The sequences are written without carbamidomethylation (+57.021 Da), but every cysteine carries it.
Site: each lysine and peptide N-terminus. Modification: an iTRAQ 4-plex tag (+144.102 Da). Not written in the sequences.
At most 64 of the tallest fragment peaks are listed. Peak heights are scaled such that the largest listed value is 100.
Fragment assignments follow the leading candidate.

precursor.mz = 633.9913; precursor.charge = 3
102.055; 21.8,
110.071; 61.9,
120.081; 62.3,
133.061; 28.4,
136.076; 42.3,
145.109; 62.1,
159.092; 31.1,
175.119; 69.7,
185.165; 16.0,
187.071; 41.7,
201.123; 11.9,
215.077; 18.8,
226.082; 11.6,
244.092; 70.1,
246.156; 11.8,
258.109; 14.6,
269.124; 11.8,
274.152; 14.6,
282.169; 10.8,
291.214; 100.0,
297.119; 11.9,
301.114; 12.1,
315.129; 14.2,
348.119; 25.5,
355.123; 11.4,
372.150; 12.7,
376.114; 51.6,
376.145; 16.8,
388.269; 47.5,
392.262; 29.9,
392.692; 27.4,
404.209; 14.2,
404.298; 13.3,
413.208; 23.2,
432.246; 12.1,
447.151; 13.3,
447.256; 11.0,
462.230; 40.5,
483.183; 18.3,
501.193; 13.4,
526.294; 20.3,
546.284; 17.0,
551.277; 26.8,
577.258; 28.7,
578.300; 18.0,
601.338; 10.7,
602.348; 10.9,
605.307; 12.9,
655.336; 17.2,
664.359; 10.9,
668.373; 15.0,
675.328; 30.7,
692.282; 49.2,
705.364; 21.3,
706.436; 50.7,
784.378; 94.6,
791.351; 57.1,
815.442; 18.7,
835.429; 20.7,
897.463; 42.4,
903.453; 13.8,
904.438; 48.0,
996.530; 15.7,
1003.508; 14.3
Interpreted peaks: 175.12 [y1]; 462.23 [y4]; 577.26 [y5]; 692.28 [y6]; 791.35 [y7]; 904.44 [y8]; 1003.51 [y9]; 282.17 [b1]; 413.21 [b2]; 526.29 [b3]; 655.34 [b4]; 784.38 [b5]; 392.69 [b5^2+]; 897.46 [b6]; 996.53 [b7]; 102.06 [immonium E]; 110.07 [immonium H]; 145.11 [tag ion]
Match: HMIEEIVLVDDASER [99%]
Calculated mass: 1898.9530 Da; Share of listed intensity explained: 39%; Bond coverage: 12 of 14; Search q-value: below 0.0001; From protein: Polypeptide N-acetylgalactosaminyltransferase 1 (Galnt1, O08912); Residues: 146-160; Taxon: Mus musculus; Precursor neutral mass: 1898.952 Da; Order taken from the database: A12-E14

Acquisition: Sampled organism(s): Mus musculus. Sample conditions: material: sperm; itraq mix: Cmtm4 knockout and wild type. Digestion of the proteins employed trypsin. Source instrument: Q Exactive.